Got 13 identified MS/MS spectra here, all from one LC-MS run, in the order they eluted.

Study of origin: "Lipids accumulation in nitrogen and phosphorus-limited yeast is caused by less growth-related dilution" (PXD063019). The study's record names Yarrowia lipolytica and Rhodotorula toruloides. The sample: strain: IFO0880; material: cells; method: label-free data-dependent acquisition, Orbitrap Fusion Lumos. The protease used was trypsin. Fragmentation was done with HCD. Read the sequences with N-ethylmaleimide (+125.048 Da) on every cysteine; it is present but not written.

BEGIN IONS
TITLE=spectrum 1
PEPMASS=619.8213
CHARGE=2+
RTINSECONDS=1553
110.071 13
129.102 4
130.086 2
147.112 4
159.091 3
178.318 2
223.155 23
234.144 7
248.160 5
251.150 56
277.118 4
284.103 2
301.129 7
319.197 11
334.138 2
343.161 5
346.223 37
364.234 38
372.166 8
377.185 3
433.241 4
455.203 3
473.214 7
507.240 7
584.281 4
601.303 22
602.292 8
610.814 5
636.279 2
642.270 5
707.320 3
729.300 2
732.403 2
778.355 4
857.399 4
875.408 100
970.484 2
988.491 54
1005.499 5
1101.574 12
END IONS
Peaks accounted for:
imm(H): 110.071
y1-H2O: 129.102
y1-NH3: 130.086
y1: 147.112
a2: 223.155
y2: 234.144
b2: 251.150
b3-H2O: 346.223
b3: 364.234
y5: 507.240
prec-H2O++: 610.814
y6: 636.279
y7: 707.320
b7: 732.403
y8: 778.355
y9-H2O: 857.399
y9: 875.408
y10-H2O: 970.484
y10: 988.491
b10: 1005.499
y11: 1101.574
Peptide call: HLIPAAESGESK
Chance of being right: 99%
Alternatives: none found
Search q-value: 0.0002 | Protein match: 14-3-3 domain-containing protein (Rt10032_c01g0438, A0A511K7U9) | Protein positions: 112-123

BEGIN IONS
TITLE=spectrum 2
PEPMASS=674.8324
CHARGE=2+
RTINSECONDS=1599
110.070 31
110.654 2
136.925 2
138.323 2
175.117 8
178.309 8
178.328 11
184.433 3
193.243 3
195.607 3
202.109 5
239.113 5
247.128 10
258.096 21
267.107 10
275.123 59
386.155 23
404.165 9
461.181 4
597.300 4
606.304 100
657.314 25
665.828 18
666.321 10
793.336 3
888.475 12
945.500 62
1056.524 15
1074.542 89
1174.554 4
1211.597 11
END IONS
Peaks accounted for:
imm(H): 110.070
y1: 175.117
int. HE-CO: 239.113
a2: 247.128
int. HE: 267.107
b2: 275.123
b3-H2O: 386.155
b3: 404.165
b4: 461.181
y11-H2O++: 597.300
y11++: 606.304
prec-H2O++: 665.828
prec-NH3++: 666.321
y8: 888.475
y9: 945.500
y10-H2O: 1056.524
y10: 1074.542
b11: 1174.554
y11: 1211.597
Peptide call: HHEGPDSTSILR
Chance of being right: 90%
Alternatives: none found
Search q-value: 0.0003 | Protein match: Fe2OG dioxygenase domain-containing protein (FGENESH: predicted gene_3.496, A0A0K3C8V4) | Protein positions: 158-169

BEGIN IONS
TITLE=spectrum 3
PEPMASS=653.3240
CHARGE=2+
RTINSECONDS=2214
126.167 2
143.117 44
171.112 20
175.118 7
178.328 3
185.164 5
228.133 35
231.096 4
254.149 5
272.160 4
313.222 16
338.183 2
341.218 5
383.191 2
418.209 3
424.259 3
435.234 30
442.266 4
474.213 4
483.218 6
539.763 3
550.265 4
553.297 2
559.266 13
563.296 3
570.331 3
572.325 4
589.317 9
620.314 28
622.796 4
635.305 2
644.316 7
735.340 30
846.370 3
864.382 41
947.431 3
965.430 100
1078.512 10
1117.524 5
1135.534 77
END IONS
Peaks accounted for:
a2: 143.117
b2: 171.112
y1: 175.118
b3: 228.133
int. TE: 231.096
int. GLT-H2O: 254.149
int. GLT: 272.160
a4: 313.222
y2: 338.183
b4: 341.218
y3-NH3: 418.209
y3: 435.234
b5: 442.266
y8-H2O++: 474.213
y8++: 483.218
y9++: 539.763
b6-H2O: 553.297
y10-H2O++: 559.266
y4: 563.296
y5: 620.314
prec-H2O++: 644.316
y6: 735.340
y7-H2O: 846.370
y7: 864.382
y8: 965.430
y9: 1078.512
y10-H2O: 1117.524
y10: 1135.534
Peptide call: AVGLTEDGQPYR
Chance of being right: 99%
Alternatives: none found
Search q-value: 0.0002

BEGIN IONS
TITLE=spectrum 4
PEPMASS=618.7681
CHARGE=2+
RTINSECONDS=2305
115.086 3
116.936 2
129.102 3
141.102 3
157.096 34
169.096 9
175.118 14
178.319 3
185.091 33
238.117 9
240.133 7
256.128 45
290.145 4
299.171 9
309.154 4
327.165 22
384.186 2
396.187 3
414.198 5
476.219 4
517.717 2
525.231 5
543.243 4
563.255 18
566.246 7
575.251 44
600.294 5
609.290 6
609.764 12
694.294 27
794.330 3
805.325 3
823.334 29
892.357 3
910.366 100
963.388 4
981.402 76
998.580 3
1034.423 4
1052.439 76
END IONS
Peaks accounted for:
int. PA-CO: 141.102
a2: 157.096
int. PA: 169.096
y1: 175.118
b2: 185.091
b3-H2O: 238.117
int. PAA: 240.133
b3: 256.128
y2: 290.145
a4: 299.171
b4-H2O: 309.154
b4: 327.165
b5-H2O: 396.187
b5: 414.198
y3: 476.219
y9-H2O++: 517.717
b6-H2O: 525.231
b6: 543.243
y4: 563.255
y10-H2O++: 566.246
y10++: 575.251
prec-H2O++: 609.764
y5: 694.294
y6-H2O: 805.325
y6: 823.334
y7-H2O: 892.357
y7: 910.366
y8-H2O: 963.388
y8: 981.402
y9-H2O: 1034.423
y9: 1052.439
Peptide call: SPAASEMSWDR
Chance of being right: 99%
Alternatives: none found
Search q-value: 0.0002 | Protein match: Proteophosphoglycan 5 (FGENESH: predicted gene_1.325, A0A0K3C4D8) | Protein positions: 97-107

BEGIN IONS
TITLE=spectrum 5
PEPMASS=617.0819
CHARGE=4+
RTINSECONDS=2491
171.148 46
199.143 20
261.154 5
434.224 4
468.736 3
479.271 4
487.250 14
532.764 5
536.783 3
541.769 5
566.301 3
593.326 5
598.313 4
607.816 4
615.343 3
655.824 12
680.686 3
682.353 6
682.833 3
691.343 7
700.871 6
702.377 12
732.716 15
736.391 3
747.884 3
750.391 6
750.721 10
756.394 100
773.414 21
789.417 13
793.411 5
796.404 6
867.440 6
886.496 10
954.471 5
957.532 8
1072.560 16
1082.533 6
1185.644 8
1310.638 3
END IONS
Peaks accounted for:
a2: 171.148
b2: 199.143
y2: 261.154
y9++: 479.271
y4: 487.250
y10++: 536.783
y11++: 593.326
y5-NH3: 598.313
y5: 615.343
y19+++: 680.686
y13++: 700.871
y6: 702.377
y21+++: 732.716
y14++: 736.391
y22+++: 756.394
y7: 773.414
y23+++: 789.417
y15++: 793.411
y8: 886.496
y9: 957.532
y10: 1072.560
y11: 1185.644
Peptide call: VVAGVRNPSNASQLDALASKPENK
Chance of being right: 99%
Alternatives: none found
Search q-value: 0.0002

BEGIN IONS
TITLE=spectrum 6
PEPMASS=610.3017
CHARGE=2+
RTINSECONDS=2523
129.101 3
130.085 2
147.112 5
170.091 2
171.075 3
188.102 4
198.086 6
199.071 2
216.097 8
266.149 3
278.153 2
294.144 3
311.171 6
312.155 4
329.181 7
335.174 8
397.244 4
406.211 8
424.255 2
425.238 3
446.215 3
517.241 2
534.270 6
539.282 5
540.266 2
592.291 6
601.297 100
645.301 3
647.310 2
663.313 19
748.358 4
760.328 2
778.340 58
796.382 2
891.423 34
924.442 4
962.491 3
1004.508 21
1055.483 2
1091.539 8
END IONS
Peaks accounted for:
y1-H2O: 129.101
y1-NH3: 130.085
y1: 147.112
a2: 188.102
b2-H2O: 198.086
b2-NH3: 199.071
b2: 216.097
y2: 278.153
b3-H2O: 311.171
b3-NH3: 312.155
b3: 329.181
y3: 335.174
y4: 406.211
b4-H2O: 424.255
b4-NH3: 425.238
y8++: 446.215
y5-NH3: 517.241
y5: 534.270
b5-H2O: 539.282
b5-NH3: 540.266
prec-H2O++: 601.297
y6-H2O: 645.301
y6: 663.313
y7-H2O: 760.328
y7: 778.340
b7-H2O: 796.382
y8: 891.423
b9-H2O: 924.442
y9: 1004.508
b10-H2O: 1055.483
y10: 1091.539
Peptide call: QSLLDEQAGMK
Chance of being right: 99%
Alternatives: none found
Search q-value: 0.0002

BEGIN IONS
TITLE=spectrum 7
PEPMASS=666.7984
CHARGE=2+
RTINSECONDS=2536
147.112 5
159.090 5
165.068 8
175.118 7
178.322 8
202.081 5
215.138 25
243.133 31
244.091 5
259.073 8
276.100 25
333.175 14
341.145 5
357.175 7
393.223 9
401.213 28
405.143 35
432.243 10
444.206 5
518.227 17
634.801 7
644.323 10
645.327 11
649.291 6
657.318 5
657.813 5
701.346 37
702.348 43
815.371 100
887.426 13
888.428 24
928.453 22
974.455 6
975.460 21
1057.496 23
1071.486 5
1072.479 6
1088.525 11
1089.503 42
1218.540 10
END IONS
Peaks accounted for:
y1: 175.118
b2-NH3: 259.073
b2: 276.100
b3-CH4SO: 341.145
y3: 401.213
b3: 405.143
b4: 518.227
prec-CH4SO++: 634.801
y7: 815.371
y8: 928.453
y9: 1057.496
Peptide call: M(ox)QELPAMDPER
Chance of being right: 99%
Alternatives: none found
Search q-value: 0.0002 | Protein match: BY PROTMAP: gi|342319404|gb|EGU11353.1| RNA polymerase-associated protein LEO1 [Rhodotorula glutinis ATCC 204091] (FGENESH: predicted gene_1.408, A0A0K3C793) | Protein positions: 385-395
Probably mixed in: IENSWGPDVGEK [z=2] - y1 147.112, b2 243.133, y3 333.175, b3 357.175, y4 432.243, b4 444.206, y6 644.323, y7 701.346, y8 887.426, y9 974.455

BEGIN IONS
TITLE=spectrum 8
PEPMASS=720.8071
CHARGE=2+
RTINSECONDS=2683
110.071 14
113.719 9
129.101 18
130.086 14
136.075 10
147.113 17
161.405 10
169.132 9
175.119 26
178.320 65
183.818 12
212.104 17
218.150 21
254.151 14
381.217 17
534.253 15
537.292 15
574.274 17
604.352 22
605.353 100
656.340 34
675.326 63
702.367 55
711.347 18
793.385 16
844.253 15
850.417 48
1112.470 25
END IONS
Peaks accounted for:
y1-H2O: 129.101
y1-NH3: 130.086
imm(Y): 136.075
y1: 147.113
y2: 218.150
y3: 381.217
y6: 793.385
y7: 850.417
y9: 1112.470
Peptide call: EAGADM(ox)GPWEYAK
Chance of being right: 99%
Alternatives: none found
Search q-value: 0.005

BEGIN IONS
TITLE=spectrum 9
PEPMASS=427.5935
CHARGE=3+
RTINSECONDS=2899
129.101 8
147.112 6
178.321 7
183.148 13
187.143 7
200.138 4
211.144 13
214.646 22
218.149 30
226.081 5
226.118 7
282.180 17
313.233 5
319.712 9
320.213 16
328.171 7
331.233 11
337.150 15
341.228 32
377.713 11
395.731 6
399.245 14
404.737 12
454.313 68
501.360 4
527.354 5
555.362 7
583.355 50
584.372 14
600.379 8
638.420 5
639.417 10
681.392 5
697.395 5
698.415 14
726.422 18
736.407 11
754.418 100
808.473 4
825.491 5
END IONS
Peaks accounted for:
y1-H2O: 129.101
y1: 147.112
int. PL-CO: 183.148
y2-H2O: 200.138
int. PL: 211.144
y4++: 214.646
y2: 218.149
int. PLA: 282.180
a3: 313.233
y3: 331.233
b3: 341.228
b7++: 377.713
b4: 454.313
y5: 527.354
a5: 555.362
b5: 583.355
y6: 584.372
y7-NH3: 681.392
b6: 697.395
y7: 698.415
a7: 726.422
b7-H2O: 736.407
b7: 754.418
Peptide call: RLALENGVPLAK
Chance of being right: 99%
Alternatives: none found
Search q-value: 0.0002

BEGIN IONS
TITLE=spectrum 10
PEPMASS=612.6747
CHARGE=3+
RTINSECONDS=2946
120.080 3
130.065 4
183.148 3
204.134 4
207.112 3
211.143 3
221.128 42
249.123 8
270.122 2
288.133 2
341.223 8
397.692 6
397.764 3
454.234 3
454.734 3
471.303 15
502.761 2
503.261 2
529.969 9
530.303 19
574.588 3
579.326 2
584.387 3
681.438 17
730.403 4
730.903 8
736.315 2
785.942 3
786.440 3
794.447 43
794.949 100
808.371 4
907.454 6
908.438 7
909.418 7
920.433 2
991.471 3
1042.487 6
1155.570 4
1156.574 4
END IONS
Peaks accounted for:
imm(F): 120.080
int. LP-CO: 183.148
int. LP: 211.143
a2: 221.128
b2: 249.123
y6++: 341.223
y7++: 397.764
y4: 471.303
y14+++: 529.969
y5: 584.387
y6: 681.438
y14-NH3++: 785.942
y14-NH3++ isotope: 786.440
y14++: 794.447
b9: 1042.487
b10: 1155.570
b10 isotope: 1156.574
Peptide call: TFPQRPEADLPLPARK
Chance of being right: 90%
Alternatives: none found
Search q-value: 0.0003 | Protein match: Small ribosomal subunit protein mS23 (FGENESH: predicted gene_2.537, A0A0K3CA25) | Protein positions: 46-61

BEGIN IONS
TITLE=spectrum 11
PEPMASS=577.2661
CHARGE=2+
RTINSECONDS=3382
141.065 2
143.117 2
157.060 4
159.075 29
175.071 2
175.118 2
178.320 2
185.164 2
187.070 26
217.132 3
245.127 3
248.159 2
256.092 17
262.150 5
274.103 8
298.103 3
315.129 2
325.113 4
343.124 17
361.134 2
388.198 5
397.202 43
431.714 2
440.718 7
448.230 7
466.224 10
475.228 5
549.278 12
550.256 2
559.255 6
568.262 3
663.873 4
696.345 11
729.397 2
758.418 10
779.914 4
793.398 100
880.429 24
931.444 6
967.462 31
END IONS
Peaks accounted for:
int. SS-H2O: 157.060
a2: 159.075
int. SS: 175.071
y1: 175.118
b2: 187.070
y2-NH3: 245.127
b3-H2O: 256.092
y2: 262.150
b3: 274.103
b4-H2O: 343.124
b4: 361.134
y6-H2O++: 388.198
y6++: 397.202
y7-H2O++: 431.714
y7++: 440.718
y3: 448.230
y8-H2O++: 475.228
y4: 549.278
prec-H2O++: 568.262
y5: 696.345
y6: 793.398
y7: 880.429
y8: 967.462
Peptide call: DASSPFTWSR
Chance of being right: 99%
Alternatives: none found
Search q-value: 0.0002

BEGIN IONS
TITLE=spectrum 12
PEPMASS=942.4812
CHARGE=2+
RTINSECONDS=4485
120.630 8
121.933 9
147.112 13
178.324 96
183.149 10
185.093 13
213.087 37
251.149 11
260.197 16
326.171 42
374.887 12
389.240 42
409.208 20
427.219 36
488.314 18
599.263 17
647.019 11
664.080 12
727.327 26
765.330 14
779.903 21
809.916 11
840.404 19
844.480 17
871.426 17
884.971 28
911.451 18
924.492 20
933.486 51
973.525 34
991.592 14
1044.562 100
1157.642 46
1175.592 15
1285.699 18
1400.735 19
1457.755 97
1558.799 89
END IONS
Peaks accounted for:
y1: 147.112
a2: 185.093
b2: 213.087
y2: 260.197
b3: 326.171
y3: 389.240
b4-H2O: 409.208
b4: 427.219
y4: 488.314
b6: 599.263
b7: 727.327
y14++: 779.903
b8: 840.404
y7: 844.480
y16++: 884.971
b9: 911.451
prec-H2O++: 933.486
y8: 973.525
y9: 1044.562
y10: 1157.642
y11: 1285.699
y12: 1400.735
y13: 1457.755
y14: 1558.799
Peptide call: DPITGDQLAEDQLVEIK
Chance of being right: 99%
Alternatives: none found
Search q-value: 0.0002

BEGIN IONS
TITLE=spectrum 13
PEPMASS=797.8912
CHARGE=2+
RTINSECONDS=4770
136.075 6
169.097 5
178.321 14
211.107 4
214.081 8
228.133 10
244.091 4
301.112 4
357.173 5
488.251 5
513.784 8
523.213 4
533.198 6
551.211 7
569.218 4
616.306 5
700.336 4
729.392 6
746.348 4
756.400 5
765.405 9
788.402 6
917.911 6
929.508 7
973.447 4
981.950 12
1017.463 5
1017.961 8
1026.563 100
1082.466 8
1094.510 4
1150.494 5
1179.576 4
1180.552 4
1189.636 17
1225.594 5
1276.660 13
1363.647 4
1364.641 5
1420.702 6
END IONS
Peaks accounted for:
imm(Y): 136.075
b3-H2O: 214.081
b4-H2O: 301.112
y3: 488.251
y8++: 513.784
b6-H2O: 551.211
b6: 569.218
y4: 616.306
y5: 729.392
y7: 929.508
y8: 1026.563
y9: 1189.636
y10: 1276.660
y12: 1420.702
Peptide call: SSGSSYPSLLQCLK
Chance of being right: 99%
Alternatives: none found
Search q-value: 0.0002 | Protein match: Trypsin (P00761) | Protein positions: 134-147